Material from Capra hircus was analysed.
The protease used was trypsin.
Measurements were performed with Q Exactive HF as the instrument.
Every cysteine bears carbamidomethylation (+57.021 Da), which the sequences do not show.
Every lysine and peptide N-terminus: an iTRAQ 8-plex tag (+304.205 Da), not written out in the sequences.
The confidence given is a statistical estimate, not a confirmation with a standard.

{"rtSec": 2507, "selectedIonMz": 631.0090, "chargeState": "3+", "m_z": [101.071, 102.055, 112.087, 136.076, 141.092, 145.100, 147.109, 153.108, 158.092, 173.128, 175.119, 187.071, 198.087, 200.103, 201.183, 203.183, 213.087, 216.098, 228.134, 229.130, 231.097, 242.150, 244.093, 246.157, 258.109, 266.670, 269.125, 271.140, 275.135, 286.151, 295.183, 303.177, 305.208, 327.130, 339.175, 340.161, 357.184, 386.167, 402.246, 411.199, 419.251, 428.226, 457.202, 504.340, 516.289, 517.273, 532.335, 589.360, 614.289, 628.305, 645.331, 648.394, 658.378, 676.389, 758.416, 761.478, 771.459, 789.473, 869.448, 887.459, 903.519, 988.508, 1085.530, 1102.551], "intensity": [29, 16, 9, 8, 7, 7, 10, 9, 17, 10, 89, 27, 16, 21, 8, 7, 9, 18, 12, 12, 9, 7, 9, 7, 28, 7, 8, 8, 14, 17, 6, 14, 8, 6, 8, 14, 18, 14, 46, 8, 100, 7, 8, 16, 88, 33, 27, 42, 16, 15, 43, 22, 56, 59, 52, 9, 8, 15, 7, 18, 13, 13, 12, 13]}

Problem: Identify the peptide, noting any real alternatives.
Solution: NLGSINTELQDVQR - confident, 99%

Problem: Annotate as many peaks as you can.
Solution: 175.119 y1 | 303.177 y2 | 402.246 y3 | 517.273 y4 | 645.331 y5 | 758.416 y6 | 887.459 y7 | 988.508 y8 | 1102.551 y9 | 419.251 b1 | 532.335 b2 | 589.360 b3 | 676.389 b4 | 789.473 b5 | 903.519 b6 | 158.092 y1-NH3 | 286.151 y2-NH3 | 628.305 y5-NH3 | 869.448 y7-H2O | 1085.530 y9-NH3 | 658.378 b4-H2O | 771.459 b5-H2O | 504.340 a2 | 648.394 a4 | 761.478 a5 | 198.087 NT-H2O internal | 213.087 TE-H2O internal | 216.098 NT internal | 228.134 IN internal | 231.097 TE internal | 242.150 LQ internal | 244.093 QD internal | 101.071 Imm-Q | 102.055 Imm-E | 112.087 Imm-R-NH3

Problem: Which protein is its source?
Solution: Vesicle-trafficking protein SEC22b (SEC22B, A0A8C2NFH2), residues 134 to 147.

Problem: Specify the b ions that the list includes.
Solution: b1, b2, b3, b4, b5 and b6.